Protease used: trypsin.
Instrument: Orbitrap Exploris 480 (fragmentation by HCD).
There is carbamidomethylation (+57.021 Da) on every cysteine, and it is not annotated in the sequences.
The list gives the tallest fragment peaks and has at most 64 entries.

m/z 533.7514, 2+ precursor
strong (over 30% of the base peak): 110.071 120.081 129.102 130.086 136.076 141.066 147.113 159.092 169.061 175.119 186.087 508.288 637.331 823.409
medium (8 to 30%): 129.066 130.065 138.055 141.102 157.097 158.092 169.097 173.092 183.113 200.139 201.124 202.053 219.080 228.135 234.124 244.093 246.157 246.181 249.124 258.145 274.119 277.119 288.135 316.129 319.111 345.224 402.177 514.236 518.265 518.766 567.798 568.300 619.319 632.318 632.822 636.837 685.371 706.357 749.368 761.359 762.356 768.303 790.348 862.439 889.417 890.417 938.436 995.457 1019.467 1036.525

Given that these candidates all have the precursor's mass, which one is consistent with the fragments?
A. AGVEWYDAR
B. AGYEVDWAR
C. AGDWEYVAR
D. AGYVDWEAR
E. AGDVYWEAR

Answer C: AGDWEYVAR. The b and y ions that match come to 6 for A, 5 for B, 10 for C, 5 for D and 7 for E.

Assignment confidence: 0.99
Fragment assignments: 129.066: b(2); 136.076: imm Y; 158.092: y(1)-NH3; 159.092: imm W; 175.119: y(1); 244.093: b(3); 246.157: y(2); 345.224: y(3); 508.288: y(4); 619.319: y(5)-H2O; 637.331: y(5); 823.409: y(6); 938.436: y(7); 995.457: y(8)